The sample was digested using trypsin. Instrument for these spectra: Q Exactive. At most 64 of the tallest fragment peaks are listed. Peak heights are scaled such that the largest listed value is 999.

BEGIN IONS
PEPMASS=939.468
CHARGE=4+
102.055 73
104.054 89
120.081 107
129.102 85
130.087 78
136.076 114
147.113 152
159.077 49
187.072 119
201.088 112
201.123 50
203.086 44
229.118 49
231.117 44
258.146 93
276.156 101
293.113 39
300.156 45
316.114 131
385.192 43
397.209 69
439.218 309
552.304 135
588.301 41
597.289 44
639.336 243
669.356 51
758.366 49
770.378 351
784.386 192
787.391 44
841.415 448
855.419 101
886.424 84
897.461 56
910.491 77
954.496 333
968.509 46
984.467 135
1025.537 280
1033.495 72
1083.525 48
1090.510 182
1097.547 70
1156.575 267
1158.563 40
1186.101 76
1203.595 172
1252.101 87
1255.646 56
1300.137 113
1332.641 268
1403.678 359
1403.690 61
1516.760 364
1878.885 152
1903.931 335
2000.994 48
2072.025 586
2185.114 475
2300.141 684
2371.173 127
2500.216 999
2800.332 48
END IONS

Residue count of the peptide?
Its length is 33 residues.

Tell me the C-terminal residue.
Lysine, K.

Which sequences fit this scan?
YRQFYQFGIEAIGSKDPAIDAEVMALAMSIYEK
Est. probability: 99%

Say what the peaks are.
{"y1": 147.113, "y2": 276.156, "y3": 439.218, "y4": 552.304, "y5": 639.336, "y6": 770.378, "y7": 841.415, "y8": 954.496, "y9": 1025.537, "y10": 1156.575, "y11": 1255.646, "b5": 758.366, "b6": 886.424, "b7": 1033.495, "b8": 1090.510, "b9": 1203.595, "b10": 1332.641, "b11": 1403.678, "b12": 1516.760, "b13²⁺": 787.391, "b16": 1903.931, "b17": 2000.994, "b18": 2072.025, "b19": 2185.114, "b20": 2300.141, "b21": 2371.173, "b21²⁺": 1186.101, "b22": 2500.216, "b23²⁺": 1300.137, "y1-H2O": 129.102, "y1-NH3": 130.087, "y2-H2O": 258.146, "internal-DA-CO": 159.077, "internal-DA": 187.072, "internal-EA": 201.088, "internal-SI": 201.123, "internal-MA": 203.086, "internal-ID": 229.118, "internal-VM": 231.117, "internal-YE": 293.113, "internal-GIE": 300.156, "internal-DAE": 316.114, "internal-DPAI": 397.209, "internal-PAIDAE": 597.289, "imm(E)": 102.055, "imm(M)": 104.054, "imm(F)": 120.081, "imm(Y)": 136.076}